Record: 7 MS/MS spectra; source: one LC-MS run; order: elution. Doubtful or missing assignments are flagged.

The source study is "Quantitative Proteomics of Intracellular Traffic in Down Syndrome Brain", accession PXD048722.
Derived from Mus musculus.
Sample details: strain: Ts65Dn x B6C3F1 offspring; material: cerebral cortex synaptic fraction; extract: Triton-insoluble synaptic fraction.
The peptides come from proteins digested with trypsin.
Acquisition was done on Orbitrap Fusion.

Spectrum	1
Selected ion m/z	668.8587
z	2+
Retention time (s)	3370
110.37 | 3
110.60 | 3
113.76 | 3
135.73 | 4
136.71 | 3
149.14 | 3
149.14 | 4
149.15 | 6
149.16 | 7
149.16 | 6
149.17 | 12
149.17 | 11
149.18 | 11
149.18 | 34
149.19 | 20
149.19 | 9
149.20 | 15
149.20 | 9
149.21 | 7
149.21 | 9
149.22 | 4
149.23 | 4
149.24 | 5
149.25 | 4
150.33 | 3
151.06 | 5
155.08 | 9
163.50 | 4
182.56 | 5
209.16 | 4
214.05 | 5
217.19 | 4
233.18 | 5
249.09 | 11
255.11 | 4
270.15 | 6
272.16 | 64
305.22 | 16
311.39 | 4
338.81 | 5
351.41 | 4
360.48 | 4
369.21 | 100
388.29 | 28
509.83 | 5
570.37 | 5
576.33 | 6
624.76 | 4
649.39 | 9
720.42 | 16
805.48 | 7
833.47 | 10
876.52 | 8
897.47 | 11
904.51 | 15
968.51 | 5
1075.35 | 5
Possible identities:
1) TM(+15.99)TDK(+304.21)APPGV | 0.25
2) other | 0.75
Assigned peaks: b2 (249.09), y3 (272.16), cleaved tag (305.22), y4 (369.21), TDK(+304.21) internal (649.39), TDK(+304.21)A internal (720.42), b5-CH4SO (833.47), b5 (897.47), b6-CH4SO (904.51), b6 (968.51)

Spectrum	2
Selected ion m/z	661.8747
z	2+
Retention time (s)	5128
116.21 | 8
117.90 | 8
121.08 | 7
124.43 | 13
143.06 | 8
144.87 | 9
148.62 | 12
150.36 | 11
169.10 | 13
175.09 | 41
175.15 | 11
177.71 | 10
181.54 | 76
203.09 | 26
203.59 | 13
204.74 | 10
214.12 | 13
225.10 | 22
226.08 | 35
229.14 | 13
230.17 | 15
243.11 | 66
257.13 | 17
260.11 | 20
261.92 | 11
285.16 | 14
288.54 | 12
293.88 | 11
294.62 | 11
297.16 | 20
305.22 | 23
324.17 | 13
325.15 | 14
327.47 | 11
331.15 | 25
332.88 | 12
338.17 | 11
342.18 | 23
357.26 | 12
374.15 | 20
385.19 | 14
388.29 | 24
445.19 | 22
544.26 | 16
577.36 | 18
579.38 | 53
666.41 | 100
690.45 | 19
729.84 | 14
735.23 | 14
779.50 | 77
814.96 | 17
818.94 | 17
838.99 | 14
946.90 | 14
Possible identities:
1) AMQNVLSGK(+304.21)A | 0.99
Elemental formula: C50[13C]7H100N14[15N]2O17S | Cleavages seen: 6 of 9
Assigned peaks: a2 (175.09), b2 (203.09), cleaved tag (305.22), b3 (331.15), QNV internal (342.18), MQN internal (374.15), b4 (445.19), b5 (544.26), SGK(+304.21) internal (577.36), y3 (579.38), y4 (666.41), LSGK(+304.21) internal (690.45), y5 (779.50)

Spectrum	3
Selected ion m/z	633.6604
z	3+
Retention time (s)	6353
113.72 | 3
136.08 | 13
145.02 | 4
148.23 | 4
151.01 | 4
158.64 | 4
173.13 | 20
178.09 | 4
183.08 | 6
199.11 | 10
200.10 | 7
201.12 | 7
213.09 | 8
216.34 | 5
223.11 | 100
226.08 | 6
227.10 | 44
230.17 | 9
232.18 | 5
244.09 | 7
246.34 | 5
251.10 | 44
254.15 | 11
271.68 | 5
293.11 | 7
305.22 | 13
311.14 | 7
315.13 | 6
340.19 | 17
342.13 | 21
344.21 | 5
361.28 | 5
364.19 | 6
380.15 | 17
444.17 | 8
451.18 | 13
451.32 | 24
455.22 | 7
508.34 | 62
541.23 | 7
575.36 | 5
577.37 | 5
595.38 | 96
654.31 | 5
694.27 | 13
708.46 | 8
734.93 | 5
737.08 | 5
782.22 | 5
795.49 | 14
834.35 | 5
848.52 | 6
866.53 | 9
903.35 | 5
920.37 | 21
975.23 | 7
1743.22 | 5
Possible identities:
1) SYEAQDPEIASLSGK(+304.21) | 0.99
Elemental formula: C76[13C]7H132N18[15N]2O30 | Cleavages seen: 11 of 14
Assigned peaks: imm(Y) (136.08), SL-CO internal (173.13), PE-CO internal (199.11), AQ internal (200.10), SL internal (201.12), DP internal (213.09), a2 (223.11), PE internal (227.10), QD internal (244.09), b2 (251.10), YE internal (293.11), cleaved tag (305.22), AQD internal (315.13), PEI internal (340.19), DPE internal (342.13), b3 (380.15), EAQD internal (444.17), b4 (451.18), y1 (451.32), DPEI internal (455.22), y2 (508.34), y3-H2O (577.37), y3 (595.38), b6 (694.27), y4 (708.46), y5 (795.49), y6-H2O (848.52), y6 (866.53), b8 (920.37)

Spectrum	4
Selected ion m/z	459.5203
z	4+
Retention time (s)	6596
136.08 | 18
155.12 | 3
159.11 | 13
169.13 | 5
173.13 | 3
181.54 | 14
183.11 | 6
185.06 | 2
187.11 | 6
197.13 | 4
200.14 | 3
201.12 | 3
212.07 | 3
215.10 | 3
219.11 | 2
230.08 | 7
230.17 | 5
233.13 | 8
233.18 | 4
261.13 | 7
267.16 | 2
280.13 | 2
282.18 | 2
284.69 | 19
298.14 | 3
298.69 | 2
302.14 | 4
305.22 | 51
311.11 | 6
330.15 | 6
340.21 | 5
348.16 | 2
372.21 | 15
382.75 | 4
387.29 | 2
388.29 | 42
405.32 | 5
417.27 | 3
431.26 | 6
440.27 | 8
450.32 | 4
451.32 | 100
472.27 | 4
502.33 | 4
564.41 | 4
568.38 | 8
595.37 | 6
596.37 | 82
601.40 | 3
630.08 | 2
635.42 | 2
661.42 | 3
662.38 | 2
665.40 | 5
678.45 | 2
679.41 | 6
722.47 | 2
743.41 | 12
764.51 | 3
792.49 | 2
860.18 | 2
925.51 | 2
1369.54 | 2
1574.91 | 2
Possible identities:
1) K(+304.21)YM(+15.99)LSVDNLK(+304.21) | 0.80
2) other | 0.20
Assigned peaks: imm(Y) (136.08), SV-CO internal (159.11), LS-CO internal (173.13), LS-H2O internal (183.11), SV internal (187.11), LS internal (201.12), VD internal (215.10), M(+15.99)L-CO internal (233.13), M(+15.99)L internal (261.13), b2++ (298.69), SVD internal (302.14), cleaved tag (305.22), YM(+15.99) internal (311.11), M(+15.99)LS-H2O internal (330.15), M(+15.99)LS internal (348.16), b3++ (372.21), a1 (405.32), y1 (451.32), b5++ (472.27), y2 (564.41), a2 (568.38), b2 (596.37), y3-NH3 (661.42), y3 (678.45), b3-CH4SO (679.41), b3 (743.41), b4-CH4SO (792.49), b5-H2O (925.51)

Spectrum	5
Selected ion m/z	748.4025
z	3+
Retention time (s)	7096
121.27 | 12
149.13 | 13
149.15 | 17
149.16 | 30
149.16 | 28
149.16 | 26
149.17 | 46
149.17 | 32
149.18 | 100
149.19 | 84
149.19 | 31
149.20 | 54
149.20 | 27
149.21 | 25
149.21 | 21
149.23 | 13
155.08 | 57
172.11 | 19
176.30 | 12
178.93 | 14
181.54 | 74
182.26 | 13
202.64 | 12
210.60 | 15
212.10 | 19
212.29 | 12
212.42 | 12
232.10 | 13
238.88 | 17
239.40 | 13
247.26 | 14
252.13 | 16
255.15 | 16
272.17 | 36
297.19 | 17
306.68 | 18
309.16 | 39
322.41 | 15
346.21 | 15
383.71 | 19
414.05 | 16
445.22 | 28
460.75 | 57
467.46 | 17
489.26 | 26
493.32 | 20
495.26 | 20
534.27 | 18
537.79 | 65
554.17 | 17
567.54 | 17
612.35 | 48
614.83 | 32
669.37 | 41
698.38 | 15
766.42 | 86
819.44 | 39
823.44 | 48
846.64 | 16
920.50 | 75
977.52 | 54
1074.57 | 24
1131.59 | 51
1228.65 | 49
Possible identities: not identified

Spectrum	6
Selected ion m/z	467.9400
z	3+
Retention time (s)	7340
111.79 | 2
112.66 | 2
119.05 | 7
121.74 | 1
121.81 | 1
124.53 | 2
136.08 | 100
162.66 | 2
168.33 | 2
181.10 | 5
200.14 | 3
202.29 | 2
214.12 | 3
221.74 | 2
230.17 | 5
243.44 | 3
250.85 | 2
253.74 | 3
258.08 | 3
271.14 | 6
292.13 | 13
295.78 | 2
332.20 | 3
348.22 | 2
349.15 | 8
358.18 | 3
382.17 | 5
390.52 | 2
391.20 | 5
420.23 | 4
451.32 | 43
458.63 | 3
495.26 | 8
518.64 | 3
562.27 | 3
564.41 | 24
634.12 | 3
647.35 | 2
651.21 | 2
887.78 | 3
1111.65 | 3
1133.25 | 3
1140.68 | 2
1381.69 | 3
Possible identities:
1) YQGVNLYIK(+304.21) | 0.98
Elemental formula: C60[13C]7H105N13[15N]2O17 | Cleavages seen: 5 of 8
Assigned peaks: imm(Y) (136.08), VN internal (214.12), GVN internal (271.14), b2 (292.13), b3 (349.15), NLY internal (391.20), y1 (451.32), b5 (562.27), y2 (564.41)

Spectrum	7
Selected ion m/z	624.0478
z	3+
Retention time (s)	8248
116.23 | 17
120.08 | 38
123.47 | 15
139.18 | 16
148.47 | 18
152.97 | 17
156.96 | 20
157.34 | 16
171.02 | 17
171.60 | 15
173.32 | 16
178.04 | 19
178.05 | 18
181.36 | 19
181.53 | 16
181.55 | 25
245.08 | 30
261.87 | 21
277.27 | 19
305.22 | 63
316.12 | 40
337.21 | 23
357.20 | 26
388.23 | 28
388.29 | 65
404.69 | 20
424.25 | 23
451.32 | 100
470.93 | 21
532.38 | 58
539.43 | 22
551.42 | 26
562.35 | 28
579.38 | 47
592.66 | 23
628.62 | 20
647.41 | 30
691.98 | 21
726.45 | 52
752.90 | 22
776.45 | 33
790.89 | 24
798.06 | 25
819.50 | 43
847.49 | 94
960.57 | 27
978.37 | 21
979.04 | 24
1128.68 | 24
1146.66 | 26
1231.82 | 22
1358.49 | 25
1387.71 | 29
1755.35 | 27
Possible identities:
1) K(+304.21)VDEAIALFQK(+304.21) | 0.99
Elemental formula: C74[13C]14H146N16[15N]4O23 | Cleavages seen: 8 of 10
Assigned peaks: imm(F) (120.08), cleaved tag (305.22), DEA internal (316.12), b5++ (424.25), y1 (451.32), b2 (532.38), y2-NH3 (562.35), y2 (579.38), b3 (647.41), y3 (726.45), b4 (776.45), a5 (819.50), b5 (847.49), b6 (960.57)